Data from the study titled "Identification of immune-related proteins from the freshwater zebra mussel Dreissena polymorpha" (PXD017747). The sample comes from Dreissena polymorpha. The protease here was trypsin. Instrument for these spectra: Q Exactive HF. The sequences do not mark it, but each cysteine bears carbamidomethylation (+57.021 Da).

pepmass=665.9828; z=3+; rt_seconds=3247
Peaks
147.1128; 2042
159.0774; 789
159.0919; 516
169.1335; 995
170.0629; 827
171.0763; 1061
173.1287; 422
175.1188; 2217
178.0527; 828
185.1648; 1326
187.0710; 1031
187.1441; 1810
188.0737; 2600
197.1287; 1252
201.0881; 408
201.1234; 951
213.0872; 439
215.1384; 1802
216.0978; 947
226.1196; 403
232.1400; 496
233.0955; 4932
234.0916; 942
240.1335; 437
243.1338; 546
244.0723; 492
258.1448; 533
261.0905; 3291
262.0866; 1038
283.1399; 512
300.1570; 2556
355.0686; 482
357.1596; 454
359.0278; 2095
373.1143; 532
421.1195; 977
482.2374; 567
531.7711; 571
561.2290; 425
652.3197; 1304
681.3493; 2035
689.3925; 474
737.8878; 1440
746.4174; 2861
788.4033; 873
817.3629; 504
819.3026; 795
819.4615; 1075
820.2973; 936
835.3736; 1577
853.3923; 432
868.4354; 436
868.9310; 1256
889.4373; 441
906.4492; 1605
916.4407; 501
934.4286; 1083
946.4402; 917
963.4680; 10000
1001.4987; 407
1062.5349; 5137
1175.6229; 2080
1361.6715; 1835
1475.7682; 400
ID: MECTLGEIVGCGSGRIEK
Confidence in the match: confident, 99%
Alternative assignments: none
Molecular formula: C80H138N24O29S3 | Calculated monoisotopic mass: 1994.9224 Da | Error: +2.1 ppm | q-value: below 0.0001 | Neutral mass: 1994.927 Da
What each peak is: 147.1128 is y1 | 159.0774 is int GE-CO | 187.0710 is int GE | 187.1441 is int TL-CO | 197.1287 is int TL-H2O | 215.1384 is int TL | 233.0955 is a2 | 234.0916 is int CT-CO | 243.1338 is int EI | 258.1448 is y2-H2O | 261.0905 is b2 | 262.0866 is int CT | 300.1570 is int LGE | 421.1195 is b3 | 482.2374 is y9++ | 531.7711 is y10++ | 681.3493 is y13++ | 689.3925 is y6 | 737.8878 is y14++ | 746.4174 is y7 | 788.4033 is y15++ | 868.4354 is y16++ | 906.4492 is y8 | 946.4402 is y9-NH3 | 963.4680 is y9 | 1062.5349 is y10 | 1175.6229 is y11 | 1361.6715 is y13